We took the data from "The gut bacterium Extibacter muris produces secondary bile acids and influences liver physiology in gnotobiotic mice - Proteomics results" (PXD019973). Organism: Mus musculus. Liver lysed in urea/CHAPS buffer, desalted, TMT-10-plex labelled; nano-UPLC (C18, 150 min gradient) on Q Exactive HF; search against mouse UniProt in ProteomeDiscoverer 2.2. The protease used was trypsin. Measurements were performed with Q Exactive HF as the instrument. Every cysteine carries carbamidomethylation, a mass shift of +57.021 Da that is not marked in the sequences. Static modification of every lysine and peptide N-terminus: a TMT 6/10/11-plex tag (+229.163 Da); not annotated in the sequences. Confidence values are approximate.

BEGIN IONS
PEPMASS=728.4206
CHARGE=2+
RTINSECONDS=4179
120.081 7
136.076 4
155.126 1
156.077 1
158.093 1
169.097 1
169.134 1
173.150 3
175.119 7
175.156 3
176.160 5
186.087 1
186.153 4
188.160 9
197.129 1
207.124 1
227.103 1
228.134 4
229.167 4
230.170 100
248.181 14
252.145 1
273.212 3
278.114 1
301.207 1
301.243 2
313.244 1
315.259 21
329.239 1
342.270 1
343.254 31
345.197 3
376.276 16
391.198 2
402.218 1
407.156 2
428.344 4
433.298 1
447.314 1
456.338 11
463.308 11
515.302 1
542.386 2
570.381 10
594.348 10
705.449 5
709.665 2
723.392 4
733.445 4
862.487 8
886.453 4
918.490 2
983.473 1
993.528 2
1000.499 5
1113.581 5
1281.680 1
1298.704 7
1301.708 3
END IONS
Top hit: LINYEMSK (confidence 0.99)
Elemental formula: C60[13C]8H112N12[15N]2O18S
Theoretical neutral mass: 1454.8209 Da
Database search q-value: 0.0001
From protein: Mitochondrial pyruvate carrier 1 (Mpc1, P63030)
Position in protein: 98-105
Neutral mass: 1454.827 Da
Fragment ions: imm. Y 136.076, internal IN 228.134, whole tag 230.170, internal NY 278.114, a1 315.259, b1 343.254, y1 376.276, internal INY 391.198, internal NYE 407.156, a2 428.344, b2 456.338, y2 463.308, a3 542.386, b3 570.381, y3 594.348, a4 705.449, y4 723.392, b4 733.445, b5 862.487, y5 886.453, y6-NH3 983.473, b6 993.528, y6 1000.499, y7 1113.581